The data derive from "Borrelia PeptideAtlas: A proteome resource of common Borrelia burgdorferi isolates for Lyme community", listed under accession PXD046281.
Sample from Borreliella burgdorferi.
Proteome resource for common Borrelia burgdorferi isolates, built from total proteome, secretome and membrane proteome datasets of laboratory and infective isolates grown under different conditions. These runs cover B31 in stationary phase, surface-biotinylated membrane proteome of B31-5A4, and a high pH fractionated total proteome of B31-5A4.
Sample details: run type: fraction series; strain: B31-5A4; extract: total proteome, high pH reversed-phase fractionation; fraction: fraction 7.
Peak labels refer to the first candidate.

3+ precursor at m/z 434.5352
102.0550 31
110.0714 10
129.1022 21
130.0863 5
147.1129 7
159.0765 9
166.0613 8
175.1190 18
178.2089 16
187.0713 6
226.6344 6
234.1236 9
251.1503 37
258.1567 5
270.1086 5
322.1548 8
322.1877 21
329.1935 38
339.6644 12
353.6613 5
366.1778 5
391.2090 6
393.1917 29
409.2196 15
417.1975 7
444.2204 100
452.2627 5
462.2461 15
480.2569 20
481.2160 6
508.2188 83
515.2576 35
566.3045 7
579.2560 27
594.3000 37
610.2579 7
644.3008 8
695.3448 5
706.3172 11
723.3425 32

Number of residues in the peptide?
12 residues in total.

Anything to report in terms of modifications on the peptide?
Yes: oxidation on M11.

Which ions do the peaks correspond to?
| m/z | ion |
|---|---|
| 175.12 | y1 |
| 322.15 | y2 |
| 393.19 | y3 |
| 508.22 | y4 |
| 579.26 | y5 |
| 251.15 | b2 |
| 322.19 | b3 |
| 409.22 | b4 |
| 480.26 | b5 |
| 594.30 | b6 |
| 723.34 | b7 |
| 258.16 | y2-CH4SO |
| 329.19 | y3-CH4SO |
| 444.22 | y4-CH4SO |
| 515.26 | y5-CH4SO |
| 644.30 | y6-CH4SO |
| 391.21 | b4-H2O |
| 462.25 | b5-H2O |
| 706.32 | b7-NH3 |
| 353.66 | b7-NH3++ |
| 452.26 | a5 |
| 566.30 | a6 |
| 695.34 | a7 |
| 159.08 | AS internal |
| 187.07 | AD internal |
| 102.06 | imm(E) |
| 110.07 | imm(H) |

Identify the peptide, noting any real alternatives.
IHASANEADAM[+15.9949]R
Assignment confidence: near certain

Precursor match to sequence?
The deviation from the calculated m/z of 434.5349 is +0.6 ppm.

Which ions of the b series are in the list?
b2, b3, b4, b5, b6 and b7.

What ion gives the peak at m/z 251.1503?
The ion at m/z 251.1503 is b2, corresponding to the first 2 residues (IH), charge 1+.

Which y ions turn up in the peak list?
y1, y2, y3, y4 and y5.